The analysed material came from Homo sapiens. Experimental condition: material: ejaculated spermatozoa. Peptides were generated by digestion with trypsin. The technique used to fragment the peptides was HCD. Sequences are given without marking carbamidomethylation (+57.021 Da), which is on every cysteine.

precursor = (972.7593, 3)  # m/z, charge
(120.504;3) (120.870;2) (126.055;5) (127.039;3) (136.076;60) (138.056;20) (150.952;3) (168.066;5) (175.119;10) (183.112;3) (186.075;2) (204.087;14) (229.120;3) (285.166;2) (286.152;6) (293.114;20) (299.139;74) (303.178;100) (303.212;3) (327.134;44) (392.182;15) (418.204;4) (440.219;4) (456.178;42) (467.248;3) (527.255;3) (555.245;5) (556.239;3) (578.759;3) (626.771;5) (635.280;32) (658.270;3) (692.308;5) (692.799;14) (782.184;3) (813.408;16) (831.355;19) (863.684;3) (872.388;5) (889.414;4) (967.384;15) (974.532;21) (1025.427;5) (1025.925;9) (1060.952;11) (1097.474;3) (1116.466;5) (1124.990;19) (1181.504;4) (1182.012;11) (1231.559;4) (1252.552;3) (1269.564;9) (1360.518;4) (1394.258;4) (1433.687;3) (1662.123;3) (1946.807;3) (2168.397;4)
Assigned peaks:
| m/z | ion |
|---|---|
| 175.119 | y1 |
| 303.178 | y2 |
| 418.204 | y3 |
| 889.414 | y7 |
| 1269.564 | y10 |
| 635.280 | y10^2 |
| 692.799 | y11^2 |
| 831.355 | y13^2 |
| 1025.427 | y17^2 |
| 1060.952 | y18^2 |
| 1124.990 | y20^2 |
| 1181.504 | y21^2 |
| 327.134 | b2 |
| 456.178 | b3 |
| 555.245 | b4 |
| 285.166 | y2-H2O |
| 286.152 | y2-NH3 |
| 658.270 | y5-H2O |
| 872.388 | y7-NH3 |
| 1252.552 | y10-NH3 |
| 626.771 | y10-NH3^2 |
| 1116.466 | y20-NH3^2 |
| 299.139 | a2 |
| 527.255 | a4 |
| 229.120 | EV internal |
| 293.114 | YE internal |
| 392.182 | YEV internal |
| 136.076 | imm(Y) |
| 1025.925 | y17^2 13C |
Candidates:
* YYEVLGAAATTDYNN[Deamidated]NHEGREEDQR 0.70
* YYEVLGAAATTDYN[Deamidated]NNHEGREEDQR 0.30
Species: Homo sapiens